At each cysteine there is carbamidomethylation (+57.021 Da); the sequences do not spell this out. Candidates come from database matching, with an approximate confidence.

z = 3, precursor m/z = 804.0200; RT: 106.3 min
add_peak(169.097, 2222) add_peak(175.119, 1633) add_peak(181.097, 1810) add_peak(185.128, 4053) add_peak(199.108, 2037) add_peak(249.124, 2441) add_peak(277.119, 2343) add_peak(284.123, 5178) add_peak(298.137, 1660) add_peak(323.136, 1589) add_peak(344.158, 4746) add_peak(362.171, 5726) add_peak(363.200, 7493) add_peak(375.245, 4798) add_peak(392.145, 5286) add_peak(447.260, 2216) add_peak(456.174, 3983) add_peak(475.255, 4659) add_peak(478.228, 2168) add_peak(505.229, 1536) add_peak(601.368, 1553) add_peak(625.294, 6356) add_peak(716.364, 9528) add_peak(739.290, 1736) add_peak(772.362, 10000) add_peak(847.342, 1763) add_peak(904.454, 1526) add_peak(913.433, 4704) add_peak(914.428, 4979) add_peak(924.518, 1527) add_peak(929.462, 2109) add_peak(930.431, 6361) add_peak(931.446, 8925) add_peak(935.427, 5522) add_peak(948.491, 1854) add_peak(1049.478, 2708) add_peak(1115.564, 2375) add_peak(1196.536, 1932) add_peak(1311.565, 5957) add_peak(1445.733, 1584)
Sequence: PTYLPEDNPADFNYFFDTSR at M+1
Assignment confidence: 55%
Competing matches: PTYLPEDN[Deamidated]PADFNYFFDTSR, probability 35%
Either deamidation, or the instrument picked a heavier isotope.
Protein: Phosphoinositide 3-kinase regulatory subunit 4 (PIK3R4, Q99570) | Location: 172-191 | Taxon: Homo sapiens
Peak assignments (first sequence):
y(6): 772.36
y(3): 363.20
b(8): 930.43
y(5): 625.29
y(10): 1311.57
b(3): 362.17
y(7): 935.43
int. PAD: 284.12
b(3)-H2O: 344.16
b(4): 475.26
int. PEDN: 456.17
y(8): 1049.48
int. PA: 169.10
a(4): 447.26
y(4): 478.23
b(2): 199.11
y(9): 1196.54
b(2)-H2O: 181.10
y(1): 175.12

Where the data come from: The sample material stems from Homo sapiens. Sample details: material: cultured cells; fraction: HILIC fraction 8. Proteins were subjected to digestion with trypsin. The fragments were produced by HCD.